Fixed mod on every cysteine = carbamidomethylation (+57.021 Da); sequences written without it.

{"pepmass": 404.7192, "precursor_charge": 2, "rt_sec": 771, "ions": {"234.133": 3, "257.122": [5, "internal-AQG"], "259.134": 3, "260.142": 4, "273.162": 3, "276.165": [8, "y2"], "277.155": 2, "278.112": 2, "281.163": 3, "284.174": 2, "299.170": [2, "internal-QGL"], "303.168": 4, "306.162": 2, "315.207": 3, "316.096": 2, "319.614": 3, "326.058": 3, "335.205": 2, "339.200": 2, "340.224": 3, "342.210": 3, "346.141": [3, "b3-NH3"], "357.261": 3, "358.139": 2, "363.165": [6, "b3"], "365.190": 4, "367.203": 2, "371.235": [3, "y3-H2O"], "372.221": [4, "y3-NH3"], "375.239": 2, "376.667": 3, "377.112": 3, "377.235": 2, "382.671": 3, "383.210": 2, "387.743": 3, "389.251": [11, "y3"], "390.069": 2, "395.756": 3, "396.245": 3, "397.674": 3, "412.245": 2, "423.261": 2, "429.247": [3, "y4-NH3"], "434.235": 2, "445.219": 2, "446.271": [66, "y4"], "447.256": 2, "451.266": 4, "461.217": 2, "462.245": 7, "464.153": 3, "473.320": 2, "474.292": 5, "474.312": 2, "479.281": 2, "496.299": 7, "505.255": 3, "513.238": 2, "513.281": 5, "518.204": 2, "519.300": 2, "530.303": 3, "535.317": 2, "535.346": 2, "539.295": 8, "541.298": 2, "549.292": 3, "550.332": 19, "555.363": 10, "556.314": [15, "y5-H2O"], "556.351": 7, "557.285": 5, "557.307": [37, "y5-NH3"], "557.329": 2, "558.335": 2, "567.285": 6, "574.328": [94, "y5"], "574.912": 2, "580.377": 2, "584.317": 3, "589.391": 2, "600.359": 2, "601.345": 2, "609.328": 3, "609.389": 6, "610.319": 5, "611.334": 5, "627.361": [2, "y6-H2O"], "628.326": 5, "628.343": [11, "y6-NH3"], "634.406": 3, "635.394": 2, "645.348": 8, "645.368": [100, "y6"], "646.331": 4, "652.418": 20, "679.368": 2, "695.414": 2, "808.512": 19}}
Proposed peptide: YAQGLTR (prob. 99%)
Modified residues: none
Molecular formula: C35H57N11O11
Calculated mass: 807.4239 Da
Precursor mass error: -0.1 ppm
Matched intensity: 54%
Neutral mass: 807.424 Da
Residues whose order the peaks leave open: T6-R7

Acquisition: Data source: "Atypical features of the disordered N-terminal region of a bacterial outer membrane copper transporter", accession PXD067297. Origin (species): Caulobacter vibrioides NA1000. Sample details: strain: NA1000; medium: PYE. Enzyme used for proteolysis: trypsin. The experiment used timsTOF Pro as its mass spectrometer.